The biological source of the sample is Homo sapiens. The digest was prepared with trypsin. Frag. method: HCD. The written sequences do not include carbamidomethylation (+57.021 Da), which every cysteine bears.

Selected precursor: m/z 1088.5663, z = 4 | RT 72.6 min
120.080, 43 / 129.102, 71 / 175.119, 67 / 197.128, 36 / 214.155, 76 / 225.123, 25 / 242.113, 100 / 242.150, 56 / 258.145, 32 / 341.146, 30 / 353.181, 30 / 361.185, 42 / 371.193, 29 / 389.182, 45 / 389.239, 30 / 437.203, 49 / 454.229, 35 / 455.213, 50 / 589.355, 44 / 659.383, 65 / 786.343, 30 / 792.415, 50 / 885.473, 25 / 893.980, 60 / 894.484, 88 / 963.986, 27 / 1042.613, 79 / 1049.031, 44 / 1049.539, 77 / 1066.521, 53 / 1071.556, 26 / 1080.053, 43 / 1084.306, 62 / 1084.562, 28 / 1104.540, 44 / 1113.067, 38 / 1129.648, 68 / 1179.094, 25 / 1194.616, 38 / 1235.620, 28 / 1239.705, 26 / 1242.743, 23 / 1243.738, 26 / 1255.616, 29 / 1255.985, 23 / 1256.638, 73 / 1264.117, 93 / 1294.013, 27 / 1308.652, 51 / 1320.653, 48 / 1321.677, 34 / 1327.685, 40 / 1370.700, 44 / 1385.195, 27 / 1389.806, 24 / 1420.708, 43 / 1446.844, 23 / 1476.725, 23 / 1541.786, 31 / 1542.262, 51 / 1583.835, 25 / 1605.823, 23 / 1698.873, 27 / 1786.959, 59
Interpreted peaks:
  120.080 imm F
  175.119 y1
  214.155 a2
  225.123 b2-NH3
  242.150 b2
  258.145 int(EK)
  353.181 b3-H2O
  371.193 b3
  454.229 b4-H2O
  455.213 b4-NH3
  659.383 y5
  792.415 y12 2+
  963.986 y15 2+
  1049.031 y17 2+
  1049.539 y17 2+ M+1
  1066.521 y8
  1104.540 y18-NH3 2+
  1113.067 y18 2+
  1194.616 y9
  1235.620 y20 2+
  1255.616 y21-NH3 2+
  1255.985 y32 3+
  1264.117 y21 2+
  1308.652 y10
  1320.653 y22 2+
  1385.195 y23 2+
  1420.708 y24 2+
  1476.725 y25-NH3 2+
  1541.786 y26 2+
  1583.835 y12
  1605.823 y27 2+
  1698.873 y13
First choice: QLETLGQEKLKLEAELGNMQGLVEDFKNKYEDEINKR via the M+1 peak
Match confidence: 0.90
Modifications: none
Molecular formula: C189H309N51O64S
Share of listed intensity explained: 48%
Backbone bonds with an ion: 20 of 36
From protein: Keratin, type II cytoskeletal 8 (KRT8, P05787)
Location: 150-186
Taxon: Homo sapiens
Stretches of unproven order: Q1-L2, T4-L5, G6-L10, L12-E13, N18-M19, G21-L22, V23-E24, F26-K27, Y30-D32, E33-K36